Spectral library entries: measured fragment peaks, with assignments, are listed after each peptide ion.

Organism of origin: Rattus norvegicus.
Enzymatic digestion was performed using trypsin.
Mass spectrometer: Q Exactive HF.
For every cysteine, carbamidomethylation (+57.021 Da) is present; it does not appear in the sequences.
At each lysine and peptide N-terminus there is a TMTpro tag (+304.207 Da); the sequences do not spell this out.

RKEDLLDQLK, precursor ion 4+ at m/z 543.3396
110.071   194
120.081   113
136.076   135
175.119   36
230.170   78
233.180   58
237.090   80
305.214   137 cleaved tag
323.225   88
388.288   53
418.298   151
440.283   66
445.958   37
450.318   31
451.320   840 y1
465.243   53
468.278   63
531.382   152
532.343   36
550.388   154
557.325   54
560.342   31 b4-H2O 2+
564.404   177 y2
597.320   33
607.420   66
614.419   43
617.376   49 b5-NH3 2+
617.853   32
632.431   77
642.358   39
661.457   77
672.418   74
675.436   104 y3-NH3
678.448   33
681.319   28
692.462   92 y3
697.456   66
715.468   81
717.407   44
733.478   60
784.488   67
794.400   33
802.500   102
807.489   76 y4
820.511   48
830.495   53
892.556   66
925.975   56
930.563   42
949.553   49
977.549   59
980.561   84
1005.638   28 b3-NH3
1033.660   44 y6
1065.703   42
1120.660   122 b4-NH3
1137.687   466 b4
1141.596   35
1250.770   87 b5
1317.746   75
1318.745   187
1321.756   257
1346.739   38
1363.751   37
1363.856   105 b6
1380.884   28
1385.760   33
1421.820   44
1446.806   86
1449.816   49
1461.857   43 b7-NH3
1478.882   1000 b7
1495.910   32
1577.944   53
1578.945   82 a8
1589.916   30 b8-NH3
1606.939   398 b8
1719.021   31
1720.025   42 b9
1738.036   30
1777.026   56
1831.044   53
1839.068   37
1847.058   65
1849.075   174
1855.093   98
1858.103   95
1859.974   35
1866.125   63
1885.086   28
1940.172   43
1992.177   44
1996.194   91
2009.200   385
2011.086   131
2013.214   216
2015.103   168
2152.312   113
2169.331   293
2171.221   102
Certainty: 99%

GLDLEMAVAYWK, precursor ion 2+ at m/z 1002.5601
110.071   450
120.081   434
136.076   293 imm. Y
138.055   504
144.066   76
159.092   74 imm. W
168.066   169
169.097   71
173.129   65
175.119   171
183.149   79
185.092   90
186.076   97
197.129   65
201.123   95
204.087   331
211.145   62
212.103   68
213.087   59
215.139   70
216.098   66
226.119   109
228.135   86
230.170   312
232.177   118
233.180   203
242.150   59
244.093   86
249.160   76
274.092   111
305.215   369 cleaved tag
323.226   275
348.257   307
366.140   62
388.288   113
390.304   60
404.284   63
418.298   191
425.804   131
440.285   60
451.320   1000 y1
475.321   88 b2
548.375   94
550.389   200
564.404   135
590.349   146 b3
604.364   83
637.400   130 y2
651.436   329
678.382   82
695.446   67
703.433   72 b4
749.417   234
750.506   163
765.414   78
800.466   116 y3
832.475   198 b5
850.601   109
855.466   101
871.500   148 y4
884.001   62
896.468   115
910.520   79
963.515   155 b6
994.048   65 precursor-NH3 2+
1004.580   82
1023.600   70
1034.554   188 b7
1043.539   68
1044.569   81
1052.580   110
1068.579   113
1075.696   88
1083.577   155
1133.623   179 b8
1177.570   101
1191.724   120
1204.663   174 b9
1230.650   97
1254.683   76
1278.563   84
1294.561   69
1338.795   74
1385.810   92
1406.623   71
1424.249   72
1453.820   248
1489.826   102
1567.862   531
1638.939   108
1666.931   516
1794.989   494
1843.971   216
1846.977   332
1864.010   514
1882.022   393
1977.096   340
1995.106   217
2004.104   870
2108.194   177
Certainty: 98%

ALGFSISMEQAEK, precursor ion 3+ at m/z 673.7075
110.071   210
120.081   294 imm. F
143.081   68
155.081   38
173.128   50 internal SI-CO
183.113   38 internal SI-H2O
191.085   95 internal SM-CO
198.087   49
200.103   29 internal QA
201.123   44 internal SI
219.080   77 internal SM
230.170   73
232.177   26
233.095   35 internal ME-CO
233.180   55
240.098   102 internal EQ-H2O
258.108   55 internal EQ
260.106   47
261.090   83 internal ME
270.145   154 internal SIS-H2O
274.119   31
288.156   28 internal SIS
305.214   118 cleaved tag
311.135   35
348.122   54 internal SME
348.257   33 a1
376.251   152 b1
381.227   58 y4-H2O 2+
388.289   78
389.149   31 internal MEQ
404.283   34
418.298   27
434.257   34
451.320   686 y1
489.336   176 b2
517.367   66
533.268   25
546.357   347 b3
548.373   342
562.352   124 y2-H2O
563.300   94
566.347   171
580.308   251
580.362   585 y2
598.388   44
615.378   31
633.389   59 y3-H2O
637.384   242
651.400   567 y3
660.353   33
661.457   53
665.431   94 a4
693.426   633 b4
711.348   244
736.452   123
752.463   81 a5
761.447   42 y4-H2O
762.446   716 b5-H2O
775.463   70
779.464   132 y4
780.458   1000 b5
786.469   34
807.420   235
807.489   122
831.562   67
839.406   260
847.536   63
856.432   38
865.547   61 a6
873.464   57
875.531   231 b6-H2O
890.490   59 y5-H2O
893.541   247 b6
906.409   25
908.427   403
908.499   149 y5
920.573   58
944.552   69
952.578   26 a7
962.563   554 b7-H2O
968.622   35
971.443   25
980.574   426 b7
999.436   308
1007.495   84
1017.605   37
1023.547   57
1035.545   44
1039.540   36 y6
1051.542   139
1093.603   73 b8-H2O
1098.506   136
1111.617   38 b8
1126.574   43 y7
1188.601   64
1240.657   101 b9
1245.622   189
1330.710   36
1358.704   56
1936.024   58
Certainty: 99%

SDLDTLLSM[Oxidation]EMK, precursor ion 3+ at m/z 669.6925
110.071   298
120.081   539
136.076   278
143.082   45
143.118   32
153.066   29
159.076   28
159.092   77
167.082   42
169.134   49
171.076   40
173.128   52
175.119   89
183.113   37
183.149   29
185.092   31
197.128   42
199.071   43
201.123   99
207.113   37
213.087   46
215.139   42
229.119   42
230.170   158
232.177   32
233.180   65
235.075   34
296.197   31
303.172   34
305.215   206 cleaved tag
323.225   248
348.257   113
376.252   47
388.289   146
392.246   49 b1
395.719   34
418.298   77
419.257   181
436.254   32
440.285   135
450.317   29
451.320   874 y1
462.233   38
507.273   180 b2
508.341   56
516.312   36
522.358   58
534.359   145
538.353   41
553.335   41
555.634   40
564.404   64
582.363   202 y2
598.358   115
598.393   50
609.301   49
620.357   172 b3
645.393   56
663.402   129
685.420   40
691.397   40
711.404   103 y3
727.399   105
734.380   71
735.385   584 b4
764.431   28
792.414   68
794.453   30
795.372   41
795.449   85
802.427   40
808.434   34 a5
810.443   72
818.422   614 b5-H2O
836.432   1000 b5
860.439   35
881.470   70 y5-CH4SO
883.473   60
921.526   107 a6
931.509   52 b6-H2O
932.511   134
946.472   39
947.472   47
949.517   159 b6
950.520   265
994.569   46
1062.602   109 b7
1131.626   94 b8-H2O
1134.591   28
1149.642   42 b8
1183.694   167
1190.697   47
1394.604   29
1432.752   28
1504.832   33
1508.903   47
1554.935   32
1625.967   30
1763.939   88
1777.982   28
Certainty: 90%
Competing matches: SDLDTLLSMEM[Oxidation]K (10%)